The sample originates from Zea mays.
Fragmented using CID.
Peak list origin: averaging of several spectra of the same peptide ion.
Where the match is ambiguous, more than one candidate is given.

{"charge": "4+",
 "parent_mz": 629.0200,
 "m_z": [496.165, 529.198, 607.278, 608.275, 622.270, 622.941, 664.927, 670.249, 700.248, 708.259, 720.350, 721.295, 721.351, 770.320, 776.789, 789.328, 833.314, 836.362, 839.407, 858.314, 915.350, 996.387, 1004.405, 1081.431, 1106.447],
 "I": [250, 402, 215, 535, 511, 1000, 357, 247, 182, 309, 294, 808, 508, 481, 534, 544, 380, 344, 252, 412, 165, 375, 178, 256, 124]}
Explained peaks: 670.249 y5 | 833.314 y6 +Y | 529.198 y8^2 +SH | 708.259 y11^2 +QDD | 776.789 y12^2 +H | 858.314 y13^2 +Y | 996.387 y15^2 +YL | 1081.431 y17^2 +GL | 721.295 y17^3 | 770.320 y18^3 +F | 789.328 y19^3 +G | 496.165 internal-HQDD
Proposed sequence: FGFGLYLYHQDDSHYDDHFH
Estimated confidence: high
Modified residues: none | Backbone bonds with an ion: 10 of 19 | Residues whose order the peaks leave open: G4-L5, Y6-L7, Q10-D12, S13-H14, D16-H20